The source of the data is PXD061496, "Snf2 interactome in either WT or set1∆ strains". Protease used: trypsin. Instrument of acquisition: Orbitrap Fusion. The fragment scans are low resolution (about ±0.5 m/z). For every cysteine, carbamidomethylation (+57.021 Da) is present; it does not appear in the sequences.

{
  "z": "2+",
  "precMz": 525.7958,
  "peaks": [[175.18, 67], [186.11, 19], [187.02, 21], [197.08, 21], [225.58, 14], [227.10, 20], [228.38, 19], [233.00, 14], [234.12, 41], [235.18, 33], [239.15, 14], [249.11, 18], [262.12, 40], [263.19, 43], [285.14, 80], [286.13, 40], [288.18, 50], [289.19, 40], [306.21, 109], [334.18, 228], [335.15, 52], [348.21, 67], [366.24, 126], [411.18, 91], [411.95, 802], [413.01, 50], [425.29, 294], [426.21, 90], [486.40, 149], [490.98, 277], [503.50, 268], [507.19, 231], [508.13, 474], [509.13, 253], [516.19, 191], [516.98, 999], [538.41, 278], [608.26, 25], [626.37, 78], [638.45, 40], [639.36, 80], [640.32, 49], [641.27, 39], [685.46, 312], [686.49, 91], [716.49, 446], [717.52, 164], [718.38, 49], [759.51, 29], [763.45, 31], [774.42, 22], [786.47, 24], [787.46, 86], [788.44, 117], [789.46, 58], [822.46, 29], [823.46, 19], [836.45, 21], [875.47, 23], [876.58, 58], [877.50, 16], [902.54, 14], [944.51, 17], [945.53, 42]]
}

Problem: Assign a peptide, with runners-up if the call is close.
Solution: {"LDHFIHLR": "99%"}

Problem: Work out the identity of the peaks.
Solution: 175.18 is y1 | 288.18 is y2 | 425.29 is y3 | 538.41 is y4 | 685.46 is y5 | 822.46 is y6 | 411.95 is y6^2+ | 366.24 is b3 | 626.37 is b5 | 763.45 is b6 | 876.58 is b7 | 348.21 is b3-H2O | 608.26 is b5-H2O | 516.98 is precursor-H2O^2+ | 426.21 is y3 iso1 | 686.49 is y5 iso1 | 823.46 is y6 iso1 | 877.50 is b7 iso1

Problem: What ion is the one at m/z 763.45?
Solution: Ion: b6. m/z: 763.45. Corresponds to the first 6 residues (LDHFIH), charge 1+.

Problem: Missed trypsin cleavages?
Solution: No site was missed.

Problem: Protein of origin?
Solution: Transcription regulatory protein SNF12 (SNF12, P53628), residues 85 to 92.

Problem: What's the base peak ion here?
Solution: The m/z 516.98 peak is precursor-H2O^2+, meaning the whole peptide after loss of water.